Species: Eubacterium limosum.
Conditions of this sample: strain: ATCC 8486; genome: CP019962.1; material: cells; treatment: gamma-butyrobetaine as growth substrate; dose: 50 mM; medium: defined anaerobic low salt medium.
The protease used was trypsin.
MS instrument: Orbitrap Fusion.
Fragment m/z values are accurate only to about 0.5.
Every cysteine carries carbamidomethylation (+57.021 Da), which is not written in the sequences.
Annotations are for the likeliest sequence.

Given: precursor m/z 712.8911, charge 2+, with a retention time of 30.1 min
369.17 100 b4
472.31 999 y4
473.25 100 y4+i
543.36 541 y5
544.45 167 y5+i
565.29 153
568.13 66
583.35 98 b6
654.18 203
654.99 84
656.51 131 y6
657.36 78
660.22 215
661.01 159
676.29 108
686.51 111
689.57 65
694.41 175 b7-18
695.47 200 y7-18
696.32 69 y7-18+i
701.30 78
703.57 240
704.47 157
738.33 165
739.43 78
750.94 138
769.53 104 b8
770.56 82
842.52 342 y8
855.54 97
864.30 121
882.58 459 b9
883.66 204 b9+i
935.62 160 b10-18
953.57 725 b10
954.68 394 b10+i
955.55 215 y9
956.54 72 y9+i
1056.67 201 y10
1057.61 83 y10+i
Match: SPALTLEGIAPEAR
Match confidence: highly likely
Other candidates: -
Chemical formula: C62H105N17O21; Theoretical neutral mass: 1423.7671 Da; Precursor mass error: +0.4 ppm; Observed mass: 1423.768 Da; Residues the ladder does not order: S1-L4, E7-G8, P11-R14